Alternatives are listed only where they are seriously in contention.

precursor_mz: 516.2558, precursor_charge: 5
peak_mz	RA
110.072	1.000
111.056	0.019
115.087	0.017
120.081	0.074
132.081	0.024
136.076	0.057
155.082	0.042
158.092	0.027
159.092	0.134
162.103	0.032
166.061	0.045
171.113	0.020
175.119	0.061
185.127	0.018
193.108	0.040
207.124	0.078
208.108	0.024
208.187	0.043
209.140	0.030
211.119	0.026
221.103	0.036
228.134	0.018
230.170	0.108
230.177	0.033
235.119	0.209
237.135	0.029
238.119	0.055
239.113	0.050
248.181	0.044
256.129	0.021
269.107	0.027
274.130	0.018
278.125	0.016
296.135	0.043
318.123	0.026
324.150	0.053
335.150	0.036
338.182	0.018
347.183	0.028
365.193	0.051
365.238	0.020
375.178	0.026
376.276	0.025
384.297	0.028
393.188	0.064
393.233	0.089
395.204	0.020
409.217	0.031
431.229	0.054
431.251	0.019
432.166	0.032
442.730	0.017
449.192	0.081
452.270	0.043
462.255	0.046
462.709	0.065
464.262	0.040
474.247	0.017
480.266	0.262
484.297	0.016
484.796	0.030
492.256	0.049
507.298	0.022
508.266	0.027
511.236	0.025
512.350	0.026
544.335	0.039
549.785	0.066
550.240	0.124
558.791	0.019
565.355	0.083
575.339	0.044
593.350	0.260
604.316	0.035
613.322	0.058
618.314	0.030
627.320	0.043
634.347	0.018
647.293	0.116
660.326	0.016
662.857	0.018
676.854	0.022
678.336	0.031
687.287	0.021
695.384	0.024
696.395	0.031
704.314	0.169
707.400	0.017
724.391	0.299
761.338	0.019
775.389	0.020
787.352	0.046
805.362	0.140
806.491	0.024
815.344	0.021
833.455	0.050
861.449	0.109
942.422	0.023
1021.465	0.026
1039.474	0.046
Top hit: [+229.1629]-YSIMHPGTHVWPHTGPTNC[+57.0215]R
Est. probability: 99%
Also possible: -
Calculated mass: 2576.2368 Da; Error: +2.3 ppm; Share of listed intensity explained: 81%
Peaks accounted for: 175.119 -> y(1); 335.150 -> y(2); 449.192 -> y(3); 550.240 -> y(4); 647.293 -> y(5); 324.150 -> y(5)++; 704.314 -> y(6); 805.362 -> y(7); 942.422 -> y(8); 1039.474 -> y(9); 393.233 -> b(1); 480.266 -> b(2); 593.350 -> b(3); 724.391 -> b(4); 861.449 -> b(5); 431.229 -> b(5)++; 508.266 -> b(7)++; 558.791 -> b(8)++; 627.320 -> b(9)++; 676.854 -> b(10)++; 158.092 -> y(1)-NH3; 318.123 -> y(2)-NH3; 432.166 -> y(3)-NH3; 687.287 -> y(6)-NH3; 787.352 -> y(7)-H2O; 462.709 -> y(8)-H2O++; 1021.465 -> y(9)-H2O; 511.236 -> y(9)-H2O++; 462.255 -> b(2)-H2O; 575.339 -> b(3)-H2O; 549.785 -> b(8)-H2O++; 618.314 -> b(9)-H2O++; 365.238 -> a(1); 452.270 -> a(2); 565.355 -> a(3); 696.395 -> a(4); 833.455 -> a(5); 155.082 -> int. PG; 207.124 -> int. HP-CO; 209.140 -> int. HV-CO; 211.119 -> int. TH-CO; 221.103 -> int. TH-H2O; 235.119 -> int. HP; 237.135 -> int. HV; 238.119 -> int. PGT-H2O; 239.113 -> int. TH; 256.129 -> int. PGT; 269.107 -> int. MH; 278.125 -> int. GTH-H2O; 296.135 -> int. GTH; 338.182 -> int. THV; 393.188 -> int. HPGT; 395.204 -> int. GTHV; 492.256 -> int. PGTHV; 678.336 -> int. PGTHVW; 110.072 -> Imm-H; 136.076 -> Imm-Y; 159.092 -> Imm-W; 230.170 -> intact tag

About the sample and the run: Source organism: Homo sapiens. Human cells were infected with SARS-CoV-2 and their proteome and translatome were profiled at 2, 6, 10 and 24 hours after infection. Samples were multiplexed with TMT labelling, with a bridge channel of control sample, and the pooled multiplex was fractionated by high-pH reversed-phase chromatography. The sample: run type: fraction series; material: cells; fraction: 8. The peptides come from proteins digested with trypsin. These are HCD spectra acquired on Q Exactive HF.